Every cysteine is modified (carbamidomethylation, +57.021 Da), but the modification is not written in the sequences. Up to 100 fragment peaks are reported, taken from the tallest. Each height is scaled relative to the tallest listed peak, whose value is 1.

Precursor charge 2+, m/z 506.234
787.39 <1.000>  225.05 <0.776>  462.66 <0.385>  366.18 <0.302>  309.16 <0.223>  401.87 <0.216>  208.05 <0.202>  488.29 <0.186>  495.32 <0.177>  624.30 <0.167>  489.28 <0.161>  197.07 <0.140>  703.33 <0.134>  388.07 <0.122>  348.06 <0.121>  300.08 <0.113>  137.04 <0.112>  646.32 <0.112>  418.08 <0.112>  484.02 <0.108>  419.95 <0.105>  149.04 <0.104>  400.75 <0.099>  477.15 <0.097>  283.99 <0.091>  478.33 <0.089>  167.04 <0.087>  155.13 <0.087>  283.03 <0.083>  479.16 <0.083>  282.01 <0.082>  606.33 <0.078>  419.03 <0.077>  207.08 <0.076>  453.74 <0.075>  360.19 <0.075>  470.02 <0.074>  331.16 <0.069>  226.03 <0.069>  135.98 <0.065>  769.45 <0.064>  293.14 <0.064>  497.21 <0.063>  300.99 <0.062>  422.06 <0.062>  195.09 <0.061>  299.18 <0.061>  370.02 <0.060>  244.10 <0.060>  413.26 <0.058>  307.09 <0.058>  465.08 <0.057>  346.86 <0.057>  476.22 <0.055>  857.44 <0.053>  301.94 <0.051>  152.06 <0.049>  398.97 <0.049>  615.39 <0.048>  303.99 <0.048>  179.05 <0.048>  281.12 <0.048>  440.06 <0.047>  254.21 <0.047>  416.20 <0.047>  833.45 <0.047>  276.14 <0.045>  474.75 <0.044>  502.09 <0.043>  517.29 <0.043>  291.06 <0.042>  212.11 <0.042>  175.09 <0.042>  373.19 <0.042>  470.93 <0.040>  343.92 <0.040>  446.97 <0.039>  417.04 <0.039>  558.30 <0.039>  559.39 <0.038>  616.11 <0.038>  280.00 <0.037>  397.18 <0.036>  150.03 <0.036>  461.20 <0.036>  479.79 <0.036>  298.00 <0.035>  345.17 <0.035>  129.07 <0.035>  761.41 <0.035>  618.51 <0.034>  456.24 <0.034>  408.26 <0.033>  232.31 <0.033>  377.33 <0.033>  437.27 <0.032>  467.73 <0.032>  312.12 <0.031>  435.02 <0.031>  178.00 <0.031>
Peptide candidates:
- SHYEEGPGK[+8.0142] - 99%
Modified residues: a heavy SILAC label on K9; Theoretical neutral mass: 1010.4549 Da; Bond coverage: 8 of 8; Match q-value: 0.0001; From protein: Cytochrome c oxidase subunit 7C, mitochondrial (COX7C, P15954); Residues: 17-25; Species: Homo sapiens; Observed mass: 1010.453 Da; Order taken from the database: none
Labelled peaks: immonium Y (135.98) | y(1)-H2O (137.04) | y(1) (155.13) | y(2)-NH3 (195.09) | a(2) (197.07) | b(2)-H2O (207.08) | y(2) (212.11) | b(2) (225.05) | y(3) (309.16) | a(3) (360.19) | y(4) (366.18) | b(3) (388.07) | b(7)²⁺ (400.75) | y(8)²⁺ (462.66) | y(5) (495.32) | b(4) (517.29) | y(6)-H2O (606.33) | y(6) (624.30) | b(5) (646.32) | b(6) (703.33) | y(7) (787.39)

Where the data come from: The sample was sourced from Homo sapiens. Sample details: strain: HEK293 Flp-In T-REx; material: whole cell lysate; medium: SILAC DMEM high glucose with 10% dialyzed FBS; time: 72 h after siRNA transfection; silac mix: TRABD siRNA versus non-targeting siRNA. Digestion was done with trypsin. Instrument: Orbitrap Ascend, HCD. Fragment m/z values are accurate only to about 0.5.